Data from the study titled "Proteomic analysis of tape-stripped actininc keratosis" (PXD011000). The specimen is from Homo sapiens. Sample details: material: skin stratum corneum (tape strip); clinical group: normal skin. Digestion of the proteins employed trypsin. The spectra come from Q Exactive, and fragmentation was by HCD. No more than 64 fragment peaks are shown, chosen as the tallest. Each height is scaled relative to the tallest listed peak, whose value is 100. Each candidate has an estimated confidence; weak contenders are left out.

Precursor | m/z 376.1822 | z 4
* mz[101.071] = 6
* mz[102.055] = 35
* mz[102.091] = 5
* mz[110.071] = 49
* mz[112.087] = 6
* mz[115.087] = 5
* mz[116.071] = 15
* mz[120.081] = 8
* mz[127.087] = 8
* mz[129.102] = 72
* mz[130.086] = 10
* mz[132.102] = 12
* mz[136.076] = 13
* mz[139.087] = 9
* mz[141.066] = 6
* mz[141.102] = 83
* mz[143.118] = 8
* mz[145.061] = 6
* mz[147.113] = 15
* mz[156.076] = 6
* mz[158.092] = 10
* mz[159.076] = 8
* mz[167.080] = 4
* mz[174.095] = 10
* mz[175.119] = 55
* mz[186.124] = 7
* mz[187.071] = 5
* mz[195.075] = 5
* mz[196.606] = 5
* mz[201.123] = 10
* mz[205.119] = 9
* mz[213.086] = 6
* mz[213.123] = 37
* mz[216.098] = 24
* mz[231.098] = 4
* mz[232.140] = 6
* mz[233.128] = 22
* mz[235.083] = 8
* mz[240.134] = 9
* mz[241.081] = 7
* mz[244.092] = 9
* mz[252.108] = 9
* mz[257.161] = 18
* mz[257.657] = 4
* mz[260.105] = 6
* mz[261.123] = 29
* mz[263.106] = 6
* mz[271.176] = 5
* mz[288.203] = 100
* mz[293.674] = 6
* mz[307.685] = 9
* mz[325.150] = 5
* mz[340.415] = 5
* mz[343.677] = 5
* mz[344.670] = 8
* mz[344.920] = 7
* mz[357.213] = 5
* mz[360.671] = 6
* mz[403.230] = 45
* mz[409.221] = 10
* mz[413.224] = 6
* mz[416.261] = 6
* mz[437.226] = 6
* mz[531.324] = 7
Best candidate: KNH(+57.02)EEEM(+15.99)KDLR
Posterior probability: 55%
Alternative assignments: (+57.02)-KNHEEEM(+15.99)KDLR (25%)
Assigned peaks for the leading candidate:
m/z 175.119: y1 +R
m/z 288.203: y2 +L
m/z 403.230: y3 +D
m/z 531.324: y4 +K
m/z 437.226: b3 +KNH(+57.02)
m/z 158.092: y1-NH3
m/z 271.176: y2-NH3
m/z 257.161: y4-H2O++
m/z 357.213: int KDL
m/z 102.055: immonium E
m/z 110.071: immonium H
m/z 112.087: immonium R-NH3